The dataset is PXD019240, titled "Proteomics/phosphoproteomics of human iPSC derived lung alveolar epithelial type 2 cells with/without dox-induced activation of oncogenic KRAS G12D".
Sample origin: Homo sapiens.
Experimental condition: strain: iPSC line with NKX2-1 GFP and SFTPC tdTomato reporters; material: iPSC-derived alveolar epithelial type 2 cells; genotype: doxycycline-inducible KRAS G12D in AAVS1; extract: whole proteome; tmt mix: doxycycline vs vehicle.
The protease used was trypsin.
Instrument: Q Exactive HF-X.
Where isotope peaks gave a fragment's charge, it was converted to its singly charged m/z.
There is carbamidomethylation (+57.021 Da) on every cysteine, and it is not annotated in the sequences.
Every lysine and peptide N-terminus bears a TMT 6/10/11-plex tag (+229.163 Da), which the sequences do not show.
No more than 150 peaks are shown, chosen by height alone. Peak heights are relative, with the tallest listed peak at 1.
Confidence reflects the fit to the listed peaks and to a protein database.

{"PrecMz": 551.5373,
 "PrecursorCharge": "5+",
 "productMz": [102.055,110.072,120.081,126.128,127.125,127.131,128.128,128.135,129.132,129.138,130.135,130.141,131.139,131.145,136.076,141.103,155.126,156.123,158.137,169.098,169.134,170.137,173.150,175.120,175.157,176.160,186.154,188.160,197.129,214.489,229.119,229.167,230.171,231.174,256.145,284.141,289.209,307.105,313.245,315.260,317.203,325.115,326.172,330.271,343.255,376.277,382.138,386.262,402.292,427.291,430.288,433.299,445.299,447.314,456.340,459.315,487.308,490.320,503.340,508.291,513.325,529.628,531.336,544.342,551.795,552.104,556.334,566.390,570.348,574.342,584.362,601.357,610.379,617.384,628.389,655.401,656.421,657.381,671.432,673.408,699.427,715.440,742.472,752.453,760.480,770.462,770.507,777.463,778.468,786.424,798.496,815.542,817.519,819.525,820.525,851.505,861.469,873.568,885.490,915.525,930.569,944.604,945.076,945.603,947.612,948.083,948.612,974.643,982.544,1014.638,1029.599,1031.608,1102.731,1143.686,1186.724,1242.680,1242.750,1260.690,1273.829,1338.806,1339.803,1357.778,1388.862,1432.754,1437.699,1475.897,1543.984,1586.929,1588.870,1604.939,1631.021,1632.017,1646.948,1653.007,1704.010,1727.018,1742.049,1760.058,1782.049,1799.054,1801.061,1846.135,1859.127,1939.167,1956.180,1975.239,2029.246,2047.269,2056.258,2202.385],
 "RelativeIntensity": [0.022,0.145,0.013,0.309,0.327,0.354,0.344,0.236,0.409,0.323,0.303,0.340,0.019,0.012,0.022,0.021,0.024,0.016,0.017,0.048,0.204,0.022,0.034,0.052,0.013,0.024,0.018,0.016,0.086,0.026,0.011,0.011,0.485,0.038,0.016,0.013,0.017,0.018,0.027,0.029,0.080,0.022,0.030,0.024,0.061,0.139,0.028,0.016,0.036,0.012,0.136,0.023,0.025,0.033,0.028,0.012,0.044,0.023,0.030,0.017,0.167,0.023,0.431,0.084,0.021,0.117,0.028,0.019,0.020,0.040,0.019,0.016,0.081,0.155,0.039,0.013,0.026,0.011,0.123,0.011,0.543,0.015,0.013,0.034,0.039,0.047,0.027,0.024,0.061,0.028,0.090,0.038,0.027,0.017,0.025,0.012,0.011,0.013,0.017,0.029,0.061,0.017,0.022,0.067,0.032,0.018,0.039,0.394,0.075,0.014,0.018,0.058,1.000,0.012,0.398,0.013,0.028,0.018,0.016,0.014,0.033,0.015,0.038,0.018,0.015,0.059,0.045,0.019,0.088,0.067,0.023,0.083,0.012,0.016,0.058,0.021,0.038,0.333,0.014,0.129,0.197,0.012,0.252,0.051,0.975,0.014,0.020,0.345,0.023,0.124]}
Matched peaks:
* 376.277 = y1
* 433.299 = y2
* 617.384 = y4
* 974.643 = y5
* 1186.724 = y7
* 1543.984 = y8
* 1631.021 = y9
* 544.342 = y9+++
* 1760.058 = y10
* 1859.127 = y11
* 1956.180 = y12
* 317.203 = b1
* 430.288 = b2
* 531.336 = b3
* 628.389 = b4
* 699.427 = b5
* 798.496 = b6
* 1742.049 = y10-H2O
* 1939.167 = y12-NH3
* 513.325 = b3-H2O
* 610.379 = b4-H2O
* 289.209 = a1
* 402.292 = a2
* 503.340 = a3
* 671.432 = a5
* 141.103 = internal PA-CO
* 169.098 = internal PA
* 169.134 = internal VP-CO
* 197.129 = internal VP
* 229.119 = internal VE
* 326.172 = internal PVE
* 427.291 = internal SK-H2O
* 445.299 = internal SK
* 556.334 = internal ESK-H2O
* 570.348 = internal KPD
* 574.342 = internal ESK
* 657.381 = internal SKPD
* 673.408 = internal VESK
* 770.462 = internal PVESK
* 102.055 = E immonium
* 230.171 = tag ion
* 126.128 = tag reporter
* 127.125 = tag reporter
* 127.131 = tag reporter
* 128.128 = tag reporter
* 128.135 = tag reporter
* 129.132 = tag reporter
* 129.138 = tag reporter
* 130.135 = tag reporter
* 130.141 = tag reporter
* 131.139 = tag reporter
* 131.145 = tag reporter
* 170.137 = internal VP-CO iso1
* 231.174 = tag ion iso1
Suggested sequence: SLTPAVPVESKPDKPSGK, 99%
Mods: only the fixed ones
Molecular formula: C113[13C]16H217N25[15N]4O35
Monoisotopic mass: 2752.6510 Da
Intensity explained: 66%
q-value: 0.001
Protein: Calpastatin (CAST, P20810)
Neutral mass: 2752.650 Da